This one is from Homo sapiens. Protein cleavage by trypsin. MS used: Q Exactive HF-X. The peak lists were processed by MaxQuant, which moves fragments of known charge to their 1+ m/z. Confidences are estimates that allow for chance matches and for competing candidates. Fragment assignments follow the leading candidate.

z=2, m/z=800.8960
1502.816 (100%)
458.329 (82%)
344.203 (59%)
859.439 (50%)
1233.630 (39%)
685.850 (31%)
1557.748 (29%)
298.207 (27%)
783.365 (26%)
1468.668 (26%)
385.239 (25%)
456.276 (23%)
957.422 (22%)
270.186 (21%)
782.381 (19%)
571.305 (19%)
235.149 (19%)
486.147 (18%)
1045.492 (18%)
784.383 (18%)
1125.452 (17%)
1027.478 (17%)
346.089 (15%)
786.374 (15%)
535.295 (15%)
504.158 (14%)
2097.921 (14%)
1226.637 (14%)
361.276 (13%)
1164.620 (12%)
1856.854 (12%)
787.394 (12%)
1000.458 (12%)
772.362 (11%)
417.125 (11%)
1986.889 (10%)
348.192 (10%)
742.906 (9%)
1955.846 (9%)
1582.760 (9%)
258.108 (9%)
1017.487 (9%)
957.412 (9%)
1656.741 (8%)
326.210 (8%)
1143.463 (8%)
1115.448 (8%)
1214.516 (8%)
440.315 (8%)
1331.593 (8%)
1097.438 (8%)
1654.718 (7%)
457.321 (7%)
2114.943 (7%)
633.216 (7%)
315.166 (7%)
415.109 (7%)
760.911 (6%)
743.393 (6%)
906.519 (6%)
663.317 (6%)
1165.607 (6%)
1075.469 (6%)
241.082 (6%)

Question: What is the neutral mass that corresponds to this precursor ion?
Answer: Using (m/z − 1.00728) × 2, the mass is 1599.777 Da.

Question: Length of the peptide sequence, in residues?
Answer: 13 residues long.

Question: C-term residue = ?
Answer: Lysine (K).

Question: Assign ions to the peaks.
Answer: 458.329 -> y4 | 1233.630 -> y11-H3PO4 | 685.850 -> y12-H3PO4(2+) | 1468.668 -> y12 | 270.186 -> b2 | 1045.492 -> b9-H3PO4 | 1125.452 -> b9-H2O | 361.276 -> y3 | 1164.620 -> y10 | 1143.463 -> b9 | 440.315 -> y4-H2O | 1331.593 -> y11 | 906.519 -> y8

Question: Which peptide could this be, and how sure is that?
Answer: {"K[Label:2H(4)]HS[Phospho]EEAEFTPPLK[Label:2H(4)]": "98%"}

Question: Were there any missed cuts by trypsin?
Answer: None present.

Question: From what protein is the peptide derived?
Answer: DNA-directed RNA polymerase I subunit RPA43 (POLR1F, Q3B726), residues 314 to 326.

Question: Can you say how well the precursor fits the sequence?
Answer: Error -0.7 ppm vs. calculated m/z 800.8966.

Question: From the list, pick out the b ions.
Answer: b2 and b9.